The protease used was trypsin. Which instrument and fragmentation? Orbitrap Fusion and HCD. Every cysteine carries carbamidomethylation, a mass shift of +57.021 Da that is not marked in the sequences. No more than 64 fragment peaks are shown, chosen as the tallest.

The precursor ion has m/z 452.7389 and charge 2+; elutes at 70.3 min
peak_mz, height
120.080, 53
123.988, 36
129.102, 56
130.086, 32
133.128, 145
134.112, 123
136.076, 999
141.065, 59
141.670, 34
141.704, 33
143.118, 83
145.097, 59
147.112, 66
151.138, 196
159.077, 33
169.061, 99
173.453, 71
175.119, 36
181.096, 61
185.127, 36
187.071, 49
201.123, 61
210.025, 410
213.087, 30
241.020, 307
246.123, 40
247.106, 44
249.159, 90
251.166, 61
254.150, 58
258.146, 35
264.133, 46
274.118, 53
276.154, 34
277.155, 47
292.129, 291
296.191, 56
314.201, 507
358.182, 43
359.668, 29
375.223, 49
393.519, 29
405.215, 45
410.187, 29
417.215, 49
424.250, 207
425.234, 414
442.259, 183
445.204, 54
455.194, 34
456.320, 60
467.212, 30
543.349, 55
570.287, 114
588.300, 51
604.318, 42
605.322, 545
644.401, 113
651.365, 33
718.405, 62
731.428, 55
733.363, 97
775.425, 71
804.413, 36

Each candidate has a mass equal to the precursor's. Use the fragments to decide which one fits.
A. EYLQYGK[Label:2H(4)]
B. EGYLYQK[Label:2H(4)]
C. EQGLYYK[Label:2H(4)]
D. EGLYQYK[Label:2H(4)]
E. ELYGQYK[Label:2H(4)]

It is D, EGLYQYK[Label:2H(4)]. Series b and y, matched ions: 2 for A, 5 for B, 3 for C, 7 for D and 4 for E.

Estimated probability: 99%
Annotation: 133.128 -> y1-H2O | 134.112 -> y1-NH3 | 136.076 -> Imm-Y | 151.138 -> y1 | 159.077 -> a2 | 169.061 -> b2-H2O | 187.071 -> b2 | 249.159 -> internal LY-CO | 264.133 -> internal YQ-CO | 277.155 -> internal LY | 292.129 -> internal YQ | 296.191 -> y2-H2O | 314.201 -> y2 | 405.215 -> internal LYQ | 424.250 -> y3-H2O | 425.234 -> y3-NH3 | 442.259 -> y3 | 445.204 -> b4-H2O | 455.194 -> internal YQY | 588.300 -> y4-NH3 | 605.322 -> y4 | 718.405 -> y5 | 775.425 -> y6